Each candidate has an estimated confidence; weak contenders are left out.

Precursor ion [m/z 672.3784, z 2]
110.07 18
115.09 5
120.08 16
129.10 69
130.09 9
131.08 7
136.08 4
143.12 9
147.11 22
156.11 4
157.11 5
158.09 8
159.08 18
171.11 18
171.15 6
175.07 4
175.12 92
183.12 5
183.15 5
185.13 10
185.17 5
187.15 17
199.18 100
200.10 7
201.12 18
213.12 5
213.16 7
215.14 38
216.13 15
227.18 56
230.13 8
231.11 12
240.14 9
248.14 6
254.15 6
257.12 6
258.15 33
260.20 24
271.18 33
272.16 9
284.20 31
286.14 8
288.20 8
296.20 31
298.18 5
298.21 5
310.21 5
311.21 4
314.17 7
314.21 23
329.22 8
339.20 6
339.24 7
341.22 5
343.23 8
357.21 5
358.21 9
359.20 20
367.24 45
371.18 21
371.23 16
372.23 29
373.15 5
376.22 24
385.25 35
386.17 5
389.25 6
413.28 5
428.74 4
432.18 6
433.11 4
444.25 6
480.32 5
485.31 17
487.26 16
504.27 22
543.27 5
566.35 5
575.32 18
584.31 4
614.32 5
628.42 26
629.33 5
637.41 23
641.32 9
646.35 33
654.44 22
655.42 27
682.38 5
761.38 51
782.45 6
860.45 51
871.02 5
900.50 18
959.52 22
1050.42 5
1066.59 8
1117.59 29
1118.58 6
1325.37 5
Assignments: y1 at 147.11, y3 at 376.22, y4 at 504.27, y5 at 575.32, y6 at 646.35, y7 at 761.38, y8 at 860.45, y9 at 959.52, y11 at 1117.59, b2 at 227.18, b3 at 314.21, b4 at 385.25, y1-H2O at 129.10, y1-NH3 at 130.09, y3-H2O at 358.21, y3-NH3 at 359.20, y4-NH3 at 487.26, y6-NH3 at 629.33, b3-H2O at 296.20, b4-H2O at 367.24, a2 at 199.18, int SAV-H2O at 240.14, int LSA-H2O at 254.15, int SAV at 258.15, int LSA at 272.16, int VDA at 286.14, int SAVV at 357.21, int LSAV at 371.23, int DAAQ at 386.17
Candidates, best first:
1) LLSAVVDAAQQTK, probability 99%
Modifications: none
Formula: C58H102N16O20
Theoretical neutral mass: 1342.7456 Da
Backbone bonds with an ion: 10 of 12
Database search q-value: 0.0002
Protein: Dihydroorotate reductase PyrE (NCU06532, Q7S895)
Residues: 328-340
Taxon: Neurospora crassa
Neutral mass: 1342.742 Da
Order not fixed by the main ion series: Q11-T12

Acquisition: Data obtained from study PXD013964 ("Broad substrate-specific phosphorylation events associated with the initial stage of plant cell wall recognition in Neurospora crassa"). Sample source (organism): Neurospora crassa. Recorded for this sample: strain: FGSC 2489; genotype: wild type; medium: Vogel's salts, pre-grown on 2% sucrose; treatment: cellobiose; dose: 0.5%; time: 2 minute. The digestion used trypsin. Analysis was carried out on Q Exactive.